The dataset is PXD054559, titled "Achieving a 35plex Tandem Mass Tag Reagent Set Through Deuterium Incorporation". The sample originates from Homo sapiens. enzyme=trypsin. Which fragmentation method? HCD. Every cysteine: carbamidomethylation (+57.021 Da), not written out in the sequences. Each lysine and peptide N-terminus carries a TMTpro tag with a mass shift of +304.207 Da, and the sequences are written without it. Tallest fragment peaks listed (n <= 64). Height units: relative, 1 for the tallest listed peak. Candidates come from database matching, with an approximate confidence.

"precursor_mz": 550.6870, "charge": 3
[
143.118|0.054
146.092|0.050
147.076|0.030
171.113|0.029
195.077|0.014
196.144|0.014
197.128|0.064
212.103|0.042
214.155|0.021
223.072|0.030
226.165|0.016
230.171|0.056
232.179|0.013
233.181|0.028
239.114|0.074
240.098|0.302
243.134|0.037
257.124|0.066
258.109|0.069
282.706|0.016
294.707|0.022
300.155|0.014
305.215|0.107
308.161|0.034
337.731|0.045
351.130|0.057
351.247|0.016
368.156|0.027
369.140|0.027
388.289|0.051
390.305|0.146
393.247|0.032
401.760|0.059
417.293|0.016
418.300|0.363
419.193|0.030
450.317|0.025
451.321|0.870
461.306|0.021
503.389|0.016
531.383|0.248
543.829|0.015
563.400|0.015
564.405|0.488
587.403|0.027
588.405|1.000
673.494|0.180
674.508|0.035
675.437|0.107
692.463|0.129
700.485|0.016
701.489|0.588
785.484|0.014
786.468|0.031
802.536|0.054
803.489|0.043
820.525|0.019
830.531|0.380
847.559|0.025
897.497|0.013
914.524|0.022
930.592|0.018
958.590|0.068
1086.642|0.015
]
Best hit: ILGLEQQLK [0.99]
Chemical formula: C63[13C]14H134N14[15N]4O20
Monoisotopic mass: 1649.0373 Da
Precursor mass error: +1.1 ppm
Matched intensity: 83%
Bonds covered: 8 of 8
Source protein: Cingulin (CGN, Q9P2M7)
Measured neutral mass: 1649.039 Da
Order taken from the database: none
Annotation:
internal-LG-CO: 143.118
internal-LG: 171.113
y1++: 226.165
internal-EQ-H2O: 240.098
internal-LE: 243.134
internal-QQ: 257.124
internal-EQ: 258.109
y2++: 282.706
internal-GLE: 300.155
cleaved tag: 305.215
a1: 390.305
b1: 418.300
y1: 451.321
a2: 503.389
b2: 531.383
y2: 564.405
b3: 588.405
a4: 673.494
y3-NH3: 675.437
y3: 692.463
b4: 701.489
a5: 802.536
y4-NH3: 803.489
y4: 820.525
b5: 830.531
a6: 930.592
b6: 958.590
b7: 1086.642